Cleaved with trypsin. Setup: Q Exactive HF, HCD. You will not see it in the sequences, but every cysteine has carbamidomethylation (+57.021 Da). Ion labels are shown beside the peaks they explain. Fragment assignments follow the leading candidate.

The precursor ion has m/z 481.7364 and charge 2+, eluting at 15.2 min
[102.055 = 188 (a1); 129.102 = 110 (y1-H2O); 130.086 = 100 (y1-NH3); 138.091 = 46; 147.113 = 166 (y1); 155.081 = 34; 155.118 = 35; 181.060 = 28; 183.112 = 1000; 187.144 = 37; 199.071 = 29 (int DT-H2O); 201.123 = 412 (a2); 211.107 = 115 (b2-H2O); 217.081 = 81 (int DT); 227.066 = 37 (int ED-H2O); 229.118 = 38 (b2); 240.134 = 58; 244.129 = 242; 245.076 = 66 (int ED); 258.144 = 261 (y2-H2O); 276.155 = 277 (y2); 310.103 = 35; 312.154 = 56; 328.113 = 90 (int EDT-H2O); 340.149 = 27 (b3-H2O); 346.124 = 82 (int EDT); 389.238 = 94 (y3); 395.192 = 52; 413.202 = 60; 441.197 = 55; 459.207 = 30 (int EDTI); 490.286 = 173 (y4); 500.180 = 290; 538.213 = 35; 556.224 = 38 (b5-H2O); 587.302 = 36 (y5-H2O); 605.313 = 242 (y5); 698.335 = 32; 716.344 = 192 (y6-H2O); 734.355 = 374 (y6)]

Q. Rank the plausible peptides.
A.
- EVEDTIEK	99%

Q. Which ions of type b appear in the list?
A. b2.

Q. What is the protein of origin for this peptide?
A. (thale cress) hypothetical protein (AXX17_At1g48980, A0A178W6Q7, Arabidopsis thaliana), residues 78 to 85.